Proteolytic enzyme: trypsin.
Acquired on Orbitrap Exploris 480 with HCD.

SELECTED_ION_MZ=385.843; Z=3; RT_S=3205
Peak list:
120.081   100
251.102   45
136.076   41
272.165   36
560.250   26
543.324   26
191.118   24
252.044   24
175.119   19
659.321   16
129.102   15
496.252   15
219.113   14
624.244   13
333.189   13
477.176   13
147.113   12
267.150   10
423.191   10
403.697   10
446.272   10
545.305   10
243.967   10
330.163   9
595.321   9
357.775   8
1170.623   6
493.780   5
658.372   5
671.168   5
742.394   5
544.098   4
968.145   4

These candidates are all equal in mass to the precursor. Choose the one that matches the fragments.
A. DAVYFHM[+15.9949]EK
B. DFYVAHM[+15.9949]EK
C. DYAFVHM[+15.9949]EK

Answer: C
Matched b and y fragment ions: 3 for A, 3 for B and 6 for C.

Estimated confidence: very high
Annotated peaks: 147.11 -> y1, 423.19 -> y3, 560.25 -> y4, 659.32 -> y5, 330.16 -> y5^2, 403.70 -> y6^2, 129.10 -> y1-H2O, 496.25 -> y4-CH4SO, 595.32 -> y5-CH4SO, 742.39 -> y6-CH4SO, 251.10 -> a2, 191.12 -> int. AF-CO, 219.11 -> int. AF, 120.08 -> imm F, 136.08 -> imm Y